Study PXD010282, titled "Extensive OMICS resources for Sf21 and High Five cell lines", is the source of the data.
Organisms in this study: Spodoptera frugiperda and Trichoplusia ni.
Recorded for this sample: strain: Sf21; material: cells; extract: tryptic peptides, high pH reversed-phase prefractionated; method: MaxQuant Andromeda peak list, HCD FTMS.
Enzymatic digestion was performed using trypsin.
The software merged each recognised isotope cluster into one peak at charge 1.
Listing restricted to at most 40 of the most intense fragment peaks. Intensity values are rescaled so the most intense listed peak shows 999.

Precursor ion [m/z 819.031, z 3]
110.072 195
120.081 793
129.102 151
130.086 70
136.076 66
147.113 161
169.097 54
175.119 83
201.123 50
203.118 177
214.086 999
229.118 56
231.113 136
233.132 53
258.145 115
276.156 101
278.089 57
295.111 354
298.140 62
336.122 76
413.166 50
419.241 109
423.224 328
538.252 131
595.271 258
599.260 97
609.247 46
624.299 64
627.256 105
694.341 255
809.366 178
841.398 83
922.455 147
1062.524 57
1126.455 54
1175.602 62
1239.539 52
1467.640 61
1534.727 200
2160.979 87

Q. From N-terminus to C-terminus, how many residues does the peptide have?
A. 21 residues long.

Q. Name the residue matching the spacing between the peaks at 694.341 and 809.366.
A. Gap: 115.025 | Match: aspartate (D) | Residue mass: 115.027

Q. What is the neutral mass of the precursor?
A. The m/z less the proton mass (1.00728), all multiplied by 3, is 2454.071 Da.

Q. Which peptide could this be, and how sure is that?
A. FM[+15.9949]IDC[+57.0215]THPAEDSILDVGN[+0.9840]FEK (confidence 99%)

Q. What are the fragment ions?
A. y1 +K (147.113); y2 +E (276.156); y3 +F (423.224); y4 +N[+0.9840] (538.252); y5 +G (595.271); y5++ (298.140); y6 +V (694.341); y7 +D (809.366); y8 +L (922.455); y14 (1534.727); y19 (2160.979); b2 +FM[+15.9949] (295.111); y1-H2O (129.102); y1-NH3 (130.086); y2-H2O (258.145); b2-CH4SO (231.113); PA internal (169.097); SI internal (201.123); ID internal (229.118); PAED internal (413.166); Imm-H (110.072); Imm-F (120.081)

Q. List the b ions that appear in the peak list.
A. b2.

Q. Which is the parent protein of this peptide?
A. Large ribosomal subunit protein eL22 (LOC118264645, Q962T6, Spodoptera frugiperda), residues 41 to 61.